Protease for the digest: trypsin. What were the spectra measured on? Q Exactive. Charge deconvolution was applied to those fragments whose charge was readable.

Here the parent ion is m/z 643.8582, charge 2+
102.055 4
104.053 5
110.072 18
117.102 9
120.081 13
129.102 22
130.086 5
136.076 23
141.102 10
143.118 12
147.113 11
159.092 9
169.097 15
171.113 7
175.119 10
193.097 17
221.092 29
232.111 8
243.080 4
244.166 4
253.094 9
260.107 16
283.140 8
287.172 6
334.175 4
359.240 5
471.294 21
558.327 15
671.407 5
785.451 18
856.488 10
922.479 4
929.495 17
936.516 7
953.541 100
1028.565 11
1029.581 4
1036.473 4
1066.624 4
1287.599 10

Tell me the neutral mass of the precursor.
From (m/z − 1.00728) × 2 we get 1285.702 Da.

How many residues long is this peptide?
Length: 12 residues.

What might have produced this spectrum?
GYIPANLSPNIK
Estimated confidence: near certain, 99%
Alternative assignments: none found

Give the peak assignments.
953.541 is y9 | 221.092 is b2 | 136.076 is imm(Y) | 129.102 is y1-18 | 471.294 is y4 | 785.451 is y7 | 193.097 is a2 | 169.097 is PA internal | 558.327 is y5 | 147.113 is y1 | 856.488 is y8 | 141.102 is PA-28 internal | 283.140 is PAN internal | 936.516 is y9-17 | 130.086 is y1-17 | 671.407 is y6 | 334.175 is b3 | 1066.624 is y10

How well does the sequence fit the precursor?
The calculated m/z equals 643.8588; accordingly, the error equals -0.9 ppm.

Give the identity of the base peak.
What appears at m/z 953.541 is y9, namely the last 9 residues (PANLSPNIK), charge 1+.